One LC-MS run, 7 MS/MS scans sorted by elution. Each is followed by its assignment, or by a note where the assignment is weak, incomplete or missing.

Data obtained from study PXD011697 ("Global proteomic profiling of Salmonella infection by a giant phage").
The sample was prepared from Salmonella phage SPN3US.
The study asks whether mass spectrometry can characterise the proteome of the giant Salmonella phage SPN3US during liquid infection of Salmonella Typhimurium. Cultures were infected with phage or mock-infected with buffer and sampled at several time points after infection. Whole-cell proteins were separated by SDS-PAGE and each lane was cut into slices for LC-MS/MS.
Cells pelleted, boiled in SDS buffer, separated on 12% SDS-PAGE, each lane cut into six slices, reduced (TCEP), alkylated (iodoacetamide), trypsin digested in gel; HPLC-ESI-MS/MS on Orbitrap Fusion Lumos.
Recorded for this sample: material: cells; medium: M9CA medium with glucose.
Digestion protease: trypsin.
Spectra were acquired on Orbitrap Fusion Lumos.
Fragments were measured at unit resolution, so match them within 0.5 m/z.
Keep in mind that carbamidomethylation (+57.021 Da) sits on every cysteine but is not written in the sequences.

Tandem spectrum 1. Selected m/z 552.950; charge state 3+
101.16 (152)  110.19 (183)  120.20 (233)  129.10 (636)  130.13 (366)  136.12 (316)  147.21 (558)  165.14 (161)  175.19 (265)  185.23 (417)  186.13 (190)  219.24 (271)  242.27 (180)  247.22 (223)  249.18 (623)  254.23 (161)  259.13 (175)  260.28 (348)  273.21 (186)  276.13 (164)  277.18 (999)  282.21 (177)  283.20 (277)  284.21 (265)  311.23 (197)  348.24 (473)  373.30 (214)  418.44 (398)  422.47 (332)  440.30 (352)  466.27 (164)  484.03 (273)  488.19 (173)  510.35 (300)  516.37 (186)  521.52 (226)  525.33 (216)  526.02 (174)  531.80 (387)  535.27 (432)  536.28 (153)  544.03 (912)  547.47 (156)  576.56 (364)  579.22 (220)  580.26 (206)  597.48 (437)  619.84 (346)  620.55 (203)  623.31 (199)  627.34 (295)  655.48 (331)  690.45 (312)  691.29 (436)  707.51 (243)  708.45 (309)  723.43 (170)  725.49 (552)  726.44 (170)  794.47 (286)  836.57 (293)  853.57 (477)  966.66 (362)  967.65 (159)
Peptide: M[Oxidation]Q[Deamidated]AASGQLQQSHLLK
Match confidence: 95%
Other contenders: none found
Interpreted peaks:
277.18,b2
129.10,y1-H2O
249.18,a2
147.21,y1
725.49,y6
853.57,y7
348.24,b3
597.48,y5
691.29,b7 or y13^2+
576.56,y10^2+
966.66,y8
260.28,y2
619.84,y11^2+
655.48,y12^2+
510.35,y4
836.57,y7-NH3
484.03,y8^2+
707.51,y6-H2O
120.20,a1
373.30,y3
110.19,imm H
242.27,y2-H2O
259.13,b2-H2O
488.19,b5-H2O
726.44,y6 isotope
967.65,y8 isotope

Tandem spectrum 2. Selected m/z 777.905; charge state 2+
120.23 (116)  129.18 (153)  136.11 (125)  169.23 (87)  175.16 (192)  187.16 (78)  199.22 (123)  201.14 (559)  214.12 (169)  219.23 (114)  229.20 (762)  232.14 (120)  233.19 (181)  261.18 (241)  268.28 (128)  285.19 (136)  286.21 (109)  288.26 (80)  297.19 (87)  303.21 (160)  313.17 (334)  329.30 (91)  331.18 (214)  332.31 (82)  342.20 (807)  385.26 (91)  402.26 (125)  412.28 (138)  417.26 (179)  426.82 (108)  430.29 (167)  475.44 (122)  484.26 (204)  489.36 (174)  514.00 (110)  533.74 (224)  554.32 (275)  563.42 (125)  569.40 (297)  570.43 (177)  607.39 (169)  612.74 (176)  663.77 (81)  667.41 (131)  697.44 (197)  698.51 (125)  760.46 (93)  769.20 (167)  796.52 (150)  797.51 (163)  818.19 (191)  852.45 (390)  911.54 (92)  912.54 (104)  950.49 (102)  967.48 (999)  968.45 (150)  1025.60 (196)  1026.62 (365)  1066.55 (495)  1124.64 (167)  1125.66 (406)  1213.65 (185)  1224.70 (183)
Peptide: DILFVN[Deamidated]GQIHNAGR
Match confidence: 99%
Other contenders: none found
Interpreted peaks:
967.48,y9
342.20,b3
229.20,b2
201.14,a2
1066.55,y10
852.45,y8
554.32,y5
484.26,y9^2+
175.16,y1
1213.65,y11
1224.70,a11
417.26,y4
489.36,b4
607.39,y11^2+
214.12,y2-H2O
769.20,prec-H2O^2+
303.21,y3
968.45,y9 isotope
285.19,y3-H2O
667.41,y6
232.14,y2
120.23,imm F
426.82,y8^2+
950.49,y9-NH3
760.46,b7

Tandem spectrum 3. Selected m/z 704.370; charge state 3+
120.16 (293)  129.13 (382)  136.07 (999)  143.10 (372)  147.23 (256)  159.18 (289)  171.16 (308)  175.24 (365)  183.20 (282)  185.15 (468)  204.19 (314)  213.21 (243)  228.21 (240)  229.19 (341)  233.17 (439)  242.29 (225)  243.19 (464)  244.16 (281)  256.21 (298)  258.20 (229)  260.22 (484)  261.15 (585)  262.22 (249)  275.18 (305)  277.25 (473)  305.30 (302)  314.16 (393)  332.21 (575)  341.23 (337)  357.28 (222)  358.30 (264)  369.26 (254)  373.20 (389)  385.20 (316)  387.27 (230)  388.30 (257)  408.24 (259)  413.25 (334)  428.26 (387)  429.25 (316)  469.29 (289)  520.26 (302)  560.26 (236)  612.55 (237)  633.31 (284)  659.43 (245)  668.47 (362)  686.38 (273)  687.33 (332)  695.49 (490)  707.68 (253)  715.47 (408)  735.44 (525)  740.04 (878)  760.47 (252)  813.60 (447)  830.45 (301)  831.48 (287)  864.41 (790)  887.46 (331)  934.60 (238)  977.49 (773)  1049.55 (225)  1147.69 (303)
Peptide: LN[Deamidated]SAVFPSAQGGPLM[Oxidation]HVIAGK
Match confidence: 98%
Other contenders: none found
Interpreted peaks:
740.04,y15^2+
735.44,b15-H2O^2+
813.60,y16^2+
129.13,y1-H2O
229.19,b2
204.19,y2
275.18,y3
520.26,y10^2+
120.16,imm F
469.29,y5-H2O or b5-NH3
633.31,b6
388.30,y4
147.23,y1
369.26,b4-H2O
612.55,y12^2+
387.27,b4
258.20,y3-NH3

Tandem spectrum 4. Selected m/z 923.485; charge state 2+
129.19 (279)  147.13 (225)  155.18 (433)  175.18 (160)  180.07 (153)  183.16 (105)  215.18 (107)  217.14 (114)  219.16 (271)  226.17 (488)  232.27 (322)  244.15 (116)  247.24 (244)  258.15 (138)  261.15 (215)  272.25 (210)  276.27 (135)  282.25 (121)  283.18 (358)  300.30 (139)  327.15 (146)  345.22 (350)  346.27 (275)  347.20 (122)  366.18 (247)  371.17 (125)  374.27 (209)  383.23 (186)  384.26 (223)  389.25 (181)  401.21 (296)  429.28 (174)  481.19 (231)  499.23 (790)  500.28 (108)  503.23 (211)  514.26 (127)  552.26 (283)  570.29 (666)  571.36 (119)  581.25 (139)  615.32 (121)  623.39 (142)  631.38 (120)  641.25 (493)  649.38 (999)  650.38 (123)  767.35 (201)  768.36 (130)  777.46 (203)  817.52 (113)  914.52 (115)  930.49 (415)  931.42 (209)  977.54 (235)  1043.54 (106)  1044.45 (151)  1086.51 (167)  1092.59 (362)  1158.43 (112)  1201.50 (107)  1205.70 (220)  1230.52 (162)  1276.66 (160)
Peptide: [Delta:H(2)C(2)]-AGAGTDAAIDSLKPYLEK
Match confidence: 90%
Other contenders: none found
Interpreted peaks:
649.38,y5
499.23,b6
570.29,b7
641.25,b8
226.17,b3
155.18,b2
1092.59,y9
283.18,b4
552.26,b7-H2O or y4
129.19,y1-H2O
366.18,b5-H2O
977.54,y8
481.19,b6-H2O
147.13,y1
384.26,b5
1205.70,y10
777.46,y6
389.25,y3
1276.66,y11 or b14-H2O
623.39,b8-H2O
258.15,y2-H2O
276.27,y2
650.38,y5 isotope
631.38,y5-H2O
571.36,b7 isotope
914.52,prec-H2O^2+
500.28,b6 isotope

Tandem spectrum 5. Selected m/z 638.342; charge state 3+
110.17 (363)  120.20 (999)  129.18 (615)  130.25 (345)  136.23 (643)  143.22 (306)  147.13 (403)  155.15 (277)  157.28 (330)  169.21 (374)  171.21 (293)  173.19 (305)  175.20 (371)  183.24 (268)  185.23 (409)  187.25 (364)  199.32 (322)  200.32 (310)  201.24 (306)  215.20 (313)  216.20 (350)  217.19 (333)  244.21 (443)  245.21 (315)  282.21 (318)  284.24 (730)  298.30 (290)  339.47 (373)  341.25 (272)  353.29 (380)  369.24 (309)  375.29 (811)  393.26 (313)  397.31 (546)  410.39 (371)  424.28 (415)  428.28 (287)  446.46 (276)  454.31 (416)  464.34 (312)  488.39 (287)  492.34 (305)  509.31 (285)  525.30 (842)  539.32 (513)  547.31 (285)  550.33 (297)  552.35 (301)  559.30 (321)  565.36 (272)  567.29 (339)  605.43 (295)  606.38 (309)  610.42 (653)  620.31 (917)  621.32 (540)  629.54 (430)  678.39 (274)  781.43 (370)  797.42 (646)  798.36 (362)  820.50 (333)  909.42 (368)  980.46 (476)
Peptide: [Delta:H(2)C(2)]-GAEIPALAALAQNDYTIR
Match confidence: 90%
Other contenders: none found
Interpreted peaks:
284.24,b3
136.23,imm Y
397.31,b4
980.46,y8
175.20,y1
781.43,y6
909.42,y7
820.50,b9
552.35,y4
547.31,y9^2+ or b6-H2O
155.15,b2
678.39,b7
565.36,b6

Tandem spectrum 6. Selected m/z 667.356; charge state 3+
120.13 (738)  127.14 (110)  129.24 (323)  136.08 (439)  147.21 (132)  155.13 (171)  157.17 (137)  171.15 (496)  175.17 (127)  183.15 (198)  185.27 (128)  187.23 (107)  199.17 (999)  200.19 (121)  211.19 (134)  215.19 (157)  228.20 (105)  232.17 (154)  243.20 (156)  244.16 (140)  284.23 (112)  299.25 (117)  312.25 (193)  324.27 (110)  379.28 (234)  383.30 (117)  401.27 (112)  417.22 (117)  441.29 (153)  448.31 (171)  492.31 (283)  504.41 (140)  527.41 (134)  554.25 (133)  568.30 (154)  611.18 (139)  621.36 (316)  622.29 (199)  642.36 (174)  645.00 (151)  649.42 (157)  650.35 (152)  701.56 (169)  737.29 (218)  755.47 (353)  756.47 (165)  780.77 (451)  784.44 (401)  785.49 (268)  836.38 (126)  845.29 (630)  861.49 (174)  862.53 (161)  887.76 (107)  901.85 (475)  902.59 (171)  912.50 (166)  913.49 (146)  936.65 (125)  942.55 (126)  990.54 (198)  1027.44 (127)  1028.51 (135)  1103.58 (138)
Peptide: [Delta:H(2)C(2)]-TAIESALNALETALKGEDK
Match confidence: 75%
Other contenders: none found
Interpreted peaks:
199.17,b2
845.29,y16^2+
171.15,a2
901.85,y17^2+
780.77,y15^2+
129.24,y1-H2O
737.29,y14^2+
990.54,y9
312.25,b3
861.49,y8
448.31,y4
701.56,y13^2+
441.29,b4
645.00,y12^2+
1103.58,y10
147.21,y1
284.23,a3

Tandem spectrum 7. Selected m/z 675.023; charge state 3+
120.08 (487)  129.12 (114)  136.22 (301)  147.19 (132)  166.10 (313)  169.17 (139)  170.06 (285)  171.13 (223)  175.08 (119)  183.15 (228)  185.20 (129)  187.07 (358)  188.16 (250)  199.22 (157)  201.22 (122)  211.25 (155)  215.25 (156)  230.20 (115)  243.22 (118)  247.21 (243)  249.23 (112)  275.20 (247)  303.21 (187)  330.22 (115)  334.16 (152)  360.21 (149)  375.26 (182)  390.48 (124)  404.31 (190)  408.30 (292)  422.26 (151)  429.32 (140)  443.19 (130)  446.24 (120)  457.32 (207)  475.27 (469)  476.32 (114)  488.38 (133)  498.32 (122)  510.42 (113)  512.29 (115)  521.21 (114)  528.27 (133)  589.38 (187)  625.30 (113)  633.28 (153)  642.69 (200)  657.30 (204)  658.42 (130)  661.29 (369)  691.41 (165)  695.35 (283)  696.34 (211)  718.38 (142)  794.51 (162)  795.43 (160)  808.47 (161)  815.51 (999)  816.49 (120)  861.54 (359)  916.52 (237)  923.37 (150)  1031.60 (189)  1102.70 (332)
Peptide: [Delta:H(2)C(2)]-LYTAWFADLTPETLVTR
Match confidence: 90%
Other contenders: none found
Interpreted peaks:
815.51,y7
120.08,imm F
475.27,b4
661.29,b5
136.22,imm Y
408.30,y7^2+
275.20,a2
916.52,y8
404.31,b3
589.38,y5
303.21,b2
375.26,y3
808.47,b6
718.38,y6
488.38,y4
816.49,y7 isotope
175.08,y1
476.32,b4 isotope